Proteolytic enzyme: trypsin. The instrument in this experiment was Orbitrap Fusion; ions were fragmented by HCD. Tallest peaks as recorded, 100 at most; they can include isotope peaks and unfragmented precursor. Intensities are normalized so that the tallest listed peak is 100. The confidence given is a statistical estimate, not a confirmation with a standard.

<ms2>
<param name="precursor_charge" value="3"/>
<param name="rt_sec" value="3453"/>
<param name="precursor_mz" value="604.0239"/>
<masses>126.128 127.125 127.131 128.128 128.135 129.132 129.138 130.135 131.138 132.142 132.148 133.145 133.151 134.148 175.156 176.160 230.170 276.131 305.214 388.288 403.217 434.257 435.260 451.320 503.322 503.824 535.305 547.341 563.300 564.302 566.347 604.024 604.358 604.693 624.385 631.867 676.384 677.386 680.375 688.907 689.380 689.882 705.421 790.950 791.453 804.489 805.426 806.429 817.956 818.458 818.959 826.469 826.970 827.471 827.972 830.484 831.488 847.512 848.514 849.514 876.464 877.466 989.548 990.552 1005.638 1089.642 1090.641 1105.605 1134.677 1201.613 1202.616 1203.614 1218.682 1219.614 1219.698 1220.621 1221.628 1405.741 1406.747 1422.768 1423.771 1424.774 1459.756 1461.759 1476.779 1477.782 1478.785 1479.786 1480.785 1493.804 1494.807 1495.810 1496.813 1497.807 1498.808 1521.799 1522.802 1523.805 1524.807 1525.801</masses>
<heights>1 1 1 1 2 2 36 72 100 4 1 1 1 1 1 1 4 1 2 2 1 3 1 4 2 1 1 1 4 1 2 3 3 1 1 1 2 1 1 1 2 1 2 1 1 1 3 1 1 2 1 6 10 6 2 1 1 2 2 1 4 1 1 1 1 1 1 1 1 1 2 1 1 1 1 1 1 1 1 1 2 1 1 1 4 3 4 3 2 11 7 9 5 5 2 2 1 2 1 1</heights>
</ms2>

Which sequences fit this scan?
(+304.21)-EELEALVRDK(+304.21) (almost certain, 99%)

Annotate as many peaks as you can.
reporter ion	131.138
reporter ion	130.135
reporter ion	129.138
reporter ion	132.142
y1	451.320
b5	876.464
b2	563.300
parent^3	604.024
b4	805.426
b1	434.257
parent^3 isotope	604.358
whole tag	305.214
b3	676.384
reporter ion	129.132
y6^2	503.322
y3-17	705.421
y2	566.347
reporter ion	128.135
y6^2 isotope	503.824
b5 isotope	877.466
b6	989.548
reporter ion	128.128
b4 isotope	806.429
b9^2	680.375
reporter ion	127.131
reporter ion	133.145
y9^2	688.907
reporter ion	133.151
reporter ion	132.148
y4-17	804.489
y6	1005.638
reporter ion	126.128
a2	535.305
reporter ion	127.125
y8^2	624.385
y7	1134.677
parent^3 2nd isotope	604.693
b2 isotope	564.302
b3 isotope	677.386
b6 isotope	990.552
reporter ion	134.148
b1 isotope	435.260

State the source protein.
Dihydropyrimidinase-related protein 4 (Dpysl4, Q62951), residues 142 to 151.

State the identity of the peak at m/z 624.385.
Identity of m/z 624.385: y8^2 - the last 8 residues (LEALVRDK), charge 2+.

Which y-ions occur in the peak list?
y1, y2, y6, y7, y8 and y9.